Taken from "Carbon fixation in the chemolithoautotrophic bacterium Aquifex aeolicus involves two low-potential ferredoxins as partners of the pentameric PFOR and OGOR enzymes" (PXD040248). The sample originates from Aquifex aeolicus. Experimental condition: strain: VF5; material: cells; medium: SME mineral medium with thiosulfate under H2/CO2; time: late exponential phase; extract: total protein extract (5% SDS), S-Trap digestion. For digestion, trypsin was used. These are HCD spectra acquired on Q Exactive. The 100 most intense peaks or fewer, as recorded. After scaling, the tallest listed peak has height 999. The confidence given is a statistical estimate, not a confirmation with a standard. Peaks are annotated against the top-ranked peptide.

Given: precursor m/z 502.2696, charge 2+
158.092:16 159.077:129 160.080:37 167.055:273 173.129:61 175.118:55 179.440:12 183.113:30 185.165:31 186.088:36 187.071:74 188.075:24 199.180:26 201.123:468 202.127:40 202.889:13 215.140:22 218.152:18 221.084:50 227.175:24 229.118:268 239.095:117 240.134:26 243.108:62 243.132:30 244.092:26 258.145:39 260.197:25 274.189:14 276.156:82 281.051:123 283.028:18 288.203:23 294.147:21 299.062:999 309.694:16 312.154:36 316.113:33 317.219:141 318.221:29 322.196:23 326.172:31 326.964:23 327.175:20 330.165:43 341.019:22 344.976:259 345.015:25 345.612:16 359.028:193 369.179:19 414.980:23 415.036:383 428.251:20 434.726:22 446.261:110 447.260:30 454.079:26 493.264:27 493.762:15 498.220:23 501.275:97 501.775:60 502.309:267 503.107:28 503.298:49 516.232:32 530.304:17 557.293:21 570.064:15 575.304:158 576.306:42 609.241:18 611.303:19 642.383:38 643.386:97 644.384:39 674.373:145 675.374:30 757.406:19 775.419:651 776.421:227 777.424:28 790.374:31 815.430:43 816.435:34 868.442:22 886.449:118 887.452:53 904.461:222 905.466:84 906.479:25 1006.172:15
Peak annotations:
260.20 → y2
317.22 → y3
446.26 → y4
575.30 → y5
674.37 → y6
775.42 → y7
904.46 → y8
229.12 → b2
330.17 → b3
428.25 → y4-H2O
557.29 → y5-H2O
757.41 → y7-H2O
886.45 → y8-H2O
312.15 → b3-H2O
201.12 → a2
493.26 → prec-H2O++
316.11 → EEG internal
202.13 → a2 isotope
318.22 → y3 isotope
447.26 → y4 isotope
493.76 → prec-H2O++ isotope
576.31 → y5 isotope
675.37 → y6 isotope
776.42 → y7 isotope
777.42 → y7 2nd isotope
887.45 → y8-H2O isotope
905.47 → y8 isotope
Sequence: VETVEEGIK [0.99]
PTMs: none
Theoretical neutral mass: 1002.5233 Da
Error: +1.3 ppm
Matched intensity: 40%
Cleavages seen: 7 of 8
Measured neutral mass: 1002.525 Da
Stretches of unproven order: I8-K9